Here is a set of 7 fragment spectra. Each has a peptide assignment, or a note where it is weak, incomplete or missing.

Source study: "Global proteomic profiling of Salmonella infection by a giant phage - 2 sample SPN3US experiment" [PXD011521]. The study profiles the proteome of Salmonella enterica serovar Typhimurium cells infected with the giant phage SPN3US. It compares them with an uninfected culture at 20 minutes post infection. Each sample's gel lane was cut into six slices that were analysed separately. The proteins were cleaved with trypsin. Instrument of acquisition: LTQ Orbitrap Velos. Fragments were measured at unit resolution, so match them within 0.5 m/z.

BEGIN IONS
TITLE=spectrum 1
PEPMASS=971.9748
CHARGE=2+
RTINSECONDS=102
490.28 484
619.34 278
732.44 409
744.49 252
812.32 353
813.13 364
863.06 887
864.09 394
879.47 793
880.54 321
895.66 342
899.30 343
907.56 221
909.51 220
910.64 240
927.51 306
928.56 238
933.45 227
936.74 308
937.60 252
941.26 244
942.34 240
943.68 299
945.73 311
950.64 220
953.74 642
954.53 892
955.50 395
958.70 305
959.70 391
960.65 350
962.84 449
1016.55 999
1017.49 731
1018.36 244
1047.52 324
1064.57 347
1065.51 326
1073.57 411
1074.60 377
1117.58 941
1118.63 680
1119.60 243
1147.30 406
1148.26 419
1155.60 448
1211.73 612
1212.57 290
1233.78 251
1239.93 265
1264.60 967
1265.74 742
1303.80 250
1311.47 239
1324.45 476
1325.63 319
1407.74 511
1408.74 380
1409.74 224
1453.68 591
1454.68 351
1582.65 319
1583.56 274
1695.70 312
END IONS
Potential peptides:
#1 AFTSEE[+14.0157]FTHFLEELTK (prob. 85%)
Modified residues: methylation on E6 | Theoretical neutral mass: 1941.9360 Da | Neutral mass: 1941.935 Da | Order not fixed by the main ion series: S4-E5, T15-K16
Ions assigned:
490.28 y4
619.34 y5
732.44 y6
812.32 y13++
863.06 y14++
879.47 y7
880.54 y7 13C
909.51 b8-H2O
927.51 b8
936.74 y15++
962.84 parent-H2O++
1016.55 y8
1017.49 y8 13C
1064.57 b9
1117.58 y9
1118.63 y9 13C
1264.60 y10
1265.74 y10 13C
1407.74 y11
1408.74 y11 13C
1453.68 b12
1454.68 b12 13C
1582.65 b13
1583.56 b13 13C
1695.70 b14

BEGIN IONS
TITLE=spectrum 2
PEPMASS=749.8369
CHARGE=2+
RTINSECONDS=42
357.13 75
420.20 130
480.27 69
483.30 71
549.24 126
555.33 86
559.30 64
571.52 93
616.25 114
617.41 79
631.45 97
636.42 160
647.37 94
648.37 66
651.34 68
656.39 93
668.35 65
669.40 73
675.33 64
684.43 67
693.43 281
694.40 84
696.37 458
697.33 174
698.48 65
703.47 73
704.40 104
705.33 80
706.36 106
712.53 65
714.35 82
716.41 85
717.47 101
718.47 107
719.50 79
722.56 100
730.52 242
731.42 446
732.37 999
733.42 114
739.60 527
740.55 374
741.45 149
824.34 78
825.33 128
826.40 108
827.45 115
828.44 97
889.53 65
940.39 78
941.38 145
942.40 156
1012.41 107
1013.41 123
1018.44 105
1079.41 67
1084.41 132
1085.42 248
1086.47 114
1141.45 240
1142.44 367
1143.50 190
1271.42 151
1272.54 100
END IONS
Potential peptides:
#1 INEGPYQ[+0.9840]FESEGK (prob. 95%)
Modified residues: deamidation on Q7 | Theoretical neutral mass: 1497.6624 Da | Neutral mass: 1497.659 Da | Order not fixed by the main ion series: P5-Y6, S10-K13
Ions assigned:
357.13 b3
420.20 y4
483.30 a5
549.24 y5
636.42 y11++
684.43 y12-H2O++
693.43 y12++
696.37 y6
697.33 y6 13C
825.33 y7
1079.41 b9
1085.42 y9
1086.47 y9 13C
1142.44 y10
1143.50 y10 13C
1271.42 y11
1272.54 y11 13C

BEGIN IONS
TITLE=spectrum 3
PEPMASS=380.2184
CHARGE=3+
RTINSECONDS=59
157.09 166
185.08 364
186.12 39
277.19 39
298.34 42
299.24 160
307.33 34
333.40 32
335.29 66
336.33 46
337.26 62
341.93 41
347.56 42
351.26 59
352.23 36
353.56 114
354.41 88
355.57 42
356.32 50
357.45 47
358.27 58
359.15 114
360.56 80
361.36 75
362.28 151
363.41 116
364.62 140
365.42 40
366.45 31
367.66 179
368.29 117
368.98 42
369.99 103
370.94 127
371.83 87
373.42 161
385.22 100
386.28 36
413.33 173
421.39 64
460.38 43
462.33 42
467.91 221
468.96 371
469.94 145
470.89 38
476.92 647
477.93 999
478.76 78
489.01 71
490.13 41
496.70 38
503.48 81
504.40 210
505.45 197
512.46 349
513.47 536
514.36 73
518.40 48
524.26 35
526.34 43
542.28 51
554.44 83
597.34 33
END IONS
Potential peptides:
#1 IALDLAH[+15.9949]LEK (prob. 60%)
Neutral mass: 1137.633 Da
Ions assigned:
157.09 a2
185.08 b2
299.24 b6++
385.22 a4
413.33 b4
477.93 y8++
513.47 y9++
526.34 b5
542.28 y4
597.34 b6

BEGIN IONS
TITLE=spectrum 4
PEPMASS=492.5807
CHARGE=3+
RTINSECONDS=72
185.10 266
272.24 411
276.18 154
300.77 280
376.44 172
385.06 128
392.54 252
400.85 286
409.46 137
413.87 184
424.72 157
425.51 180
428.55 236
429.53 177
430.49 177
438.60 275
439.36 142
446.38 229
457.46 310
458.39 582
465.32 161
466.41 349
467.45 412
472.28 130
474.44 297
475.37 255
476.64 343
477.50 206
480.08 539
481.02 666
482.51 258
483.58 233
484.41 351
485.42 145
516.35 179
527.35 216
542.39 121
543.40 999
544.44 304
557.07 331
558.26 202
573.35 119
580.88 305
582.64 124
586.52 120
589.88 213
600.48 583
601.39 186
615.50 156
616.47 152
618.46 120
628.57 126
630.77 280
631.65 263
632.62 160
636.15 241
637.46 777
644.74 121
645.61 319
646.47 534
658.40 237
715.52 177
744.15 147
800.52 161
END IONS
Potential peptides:
#1 ALLNDMW[+31.9898]GPGLTR (prob. 80%)
#2 ALLNDM[+31.9898]WGPGLTR (prob. 10%)
Positional isomers that this scan does not fully resolve.
Neutral mass: 1474.720 Da
Ions assigned (top candidate):
185.10 b2
272.24 y5++
276.18 y2
300.77 y6++
446.38 y4
458.39 b8-H2O++
467.45 b8++
527.35 b5
543.40 y5
589.88 y10++
600.48 y6
601.39 y6 13C
646.47 y11++
658.40 b6

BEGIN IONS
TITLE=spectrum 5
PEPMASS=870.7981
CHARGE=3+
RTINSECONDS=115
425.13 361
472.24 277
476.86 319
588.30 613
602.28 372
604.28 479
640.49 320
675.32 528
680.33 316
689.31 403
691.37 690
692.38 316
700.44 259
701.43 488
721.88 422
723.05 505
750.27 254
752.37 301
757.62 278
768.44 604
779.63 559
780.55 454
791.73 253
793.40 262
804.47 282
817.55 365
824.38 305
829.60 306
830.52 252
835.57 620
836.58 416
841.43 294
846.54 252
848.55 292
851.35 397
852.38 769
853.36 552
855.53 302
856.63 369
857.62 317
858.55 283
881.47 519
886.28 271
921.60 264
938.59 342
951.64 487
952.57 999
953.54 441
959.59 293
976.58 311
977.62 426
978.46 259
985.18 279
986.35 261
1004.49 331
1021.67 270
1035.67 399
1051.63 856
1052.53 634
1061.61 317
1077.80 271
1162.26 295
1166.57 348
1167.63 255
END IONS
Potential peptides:
#1 INEVLAQLGLDPNAALSSLSGGW[+15.9949]LR (prob. 65%)
Neutral mass: 2609.372 Da
Ions assigned:
472.24 y3-H2O
604.28 y5
689.31 b13++
691.37 y6
692.38 y6 13C
723.05 y14++
768.44 b7
804.47 y7
881.47 b8
938.59 b9
978.46 y9
1021.67 y20++
1051.63 b10
1052.53 b10 13C
1162.26 b23++
1166.57 b11
1167.63 b11 13C

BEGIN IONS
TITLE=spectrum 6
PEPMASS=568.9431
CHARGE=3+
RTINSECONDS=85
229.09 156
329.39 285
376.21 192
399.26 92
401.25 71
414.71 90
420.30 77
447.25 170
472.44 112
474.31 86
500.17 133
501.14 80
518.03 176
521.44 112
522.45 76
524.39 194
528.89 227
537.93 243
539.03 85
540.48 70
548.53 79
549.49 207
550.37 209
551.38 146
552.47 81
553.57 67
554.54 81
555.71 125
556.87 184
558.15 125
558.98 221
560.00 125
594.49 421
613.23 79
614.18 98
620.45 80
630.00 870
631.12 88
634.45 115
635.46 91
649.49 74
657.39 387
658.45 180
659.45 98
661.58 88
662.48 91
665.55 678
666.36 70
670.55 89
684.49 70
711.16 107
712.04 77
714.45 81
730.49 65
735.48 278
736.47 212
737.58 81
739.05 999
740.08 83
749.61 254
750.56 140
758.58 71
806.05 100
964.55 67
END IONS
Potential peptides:
#1 [+26.0157]-SDFAAMLDAHANFLR (prob. 80%)
Neutral mass: 1703.807 Da
Ions assigned:
229.09 b2
376.21 b3
420.30 y11+++
447.25 b4
472.44 y8++
528.89 y9++
549.49 y4
594.49 y10++
620.45 y5
630.00 y11++
649.49 b6
665.55 y12++
739.05 y13++

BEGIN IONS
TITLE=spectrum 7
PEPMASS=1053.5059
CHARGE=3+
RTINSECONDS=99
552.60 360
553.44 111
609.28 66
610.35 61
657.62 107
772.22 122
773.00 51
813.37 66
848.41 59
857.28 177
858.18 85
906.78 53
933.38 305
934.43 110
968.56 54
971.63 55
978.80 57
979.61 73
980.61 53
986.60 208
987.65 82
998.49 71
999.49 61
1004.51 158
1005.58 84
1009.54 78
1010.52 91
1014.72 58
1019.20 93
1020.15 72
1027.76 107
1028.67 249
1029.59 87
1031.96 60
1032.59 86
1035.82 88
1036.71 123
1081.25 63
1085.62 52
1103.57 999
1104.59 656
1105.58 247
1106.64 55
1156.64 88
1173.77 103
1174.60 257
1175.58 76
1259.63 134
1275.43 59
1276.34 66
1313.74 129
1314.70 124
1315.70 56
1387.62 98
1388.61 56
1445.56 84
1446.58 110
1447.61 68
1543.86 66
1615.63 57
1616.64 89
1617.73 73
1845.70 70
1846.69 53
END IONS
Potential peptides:
#1 QTTDYGFGQSTC[+57.0215]VGIGGDPIPGSNFIDILK with an M+1 precursor (prob. 45%)
#2 QTTDYGFGQSTC[+57.0215]VGIGGDPIPGSN[+0.9840]FIDILK (prob. 15%)
#3 QTTDYGFGQ[+0.9840]STC[+57.0215]VGIGGDPIPGSNFIDILK (prob. 15%)
#4 Q[+0.9840]TTDYGFGQSTC[+57.0215]VGIGGDPIPGSNFIDILK (prob. 10%)
Neutral mass: 3157.496 Da (M+1 peak)
Ions assigned (top candidate):
552.60 y10++
609.28 b5
657.62 y12++
772.22 y15++
813.37 b7
857.28 y17++
906.78 y18++
971.63 b19++
986.60 y19++
998.49 b9
1019.20 b20-H2O++
1103.57 y10
1104.59 y10 13C
1275.43 y25++
1313.74 y12
1314.70 y12 13C
1445.56 b13
1615.63 b15